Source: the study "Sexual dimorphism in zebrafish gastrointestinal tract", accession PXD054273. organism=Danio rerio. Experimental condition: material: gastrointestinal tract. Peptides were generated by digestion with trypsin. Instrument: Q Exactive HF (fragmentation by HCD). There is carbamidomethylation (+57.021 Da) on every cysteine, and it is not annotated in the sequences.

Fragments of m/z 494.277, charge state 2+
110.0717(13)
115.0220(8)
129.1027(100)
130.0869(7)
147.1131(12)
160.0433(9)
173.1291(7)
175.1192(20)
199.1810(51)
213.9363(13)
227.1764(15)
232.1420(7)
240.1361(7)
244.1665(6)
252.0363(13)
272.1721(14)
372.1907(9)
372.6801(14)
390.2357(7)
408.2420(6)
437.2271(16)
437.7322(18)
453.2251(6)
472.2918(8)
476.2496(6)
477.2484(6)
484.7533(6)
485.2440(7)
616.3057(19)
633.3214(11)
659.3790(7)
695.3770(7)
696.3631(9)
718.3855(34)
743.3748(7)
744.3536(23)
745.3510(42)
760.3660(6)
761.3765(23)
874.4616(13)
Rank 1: LLQQDKDK (0.99)
Matched intensity: 50% | Cleavages seen: 5 of 7 | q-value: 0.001 | Protein's organism: Danio rerio | Measured neutral mass: 986.539 Da | Residues whose order the peaks leave open: Q4-D5, K6-D7
Ions assigned: y1-18 at 129.10; a2 at 199.18; y6 at 761.38; y6-17 at 744.35; y7^2 at 437.73; b2 at 227.18; y6-17^2 at 372.68; y7 at 874.46; y1 at 147.11; y5 at 633.32; y6-18^2 at 372.19; y6-18 at 743.37; y3 at 390.24; y1-17 at 130.09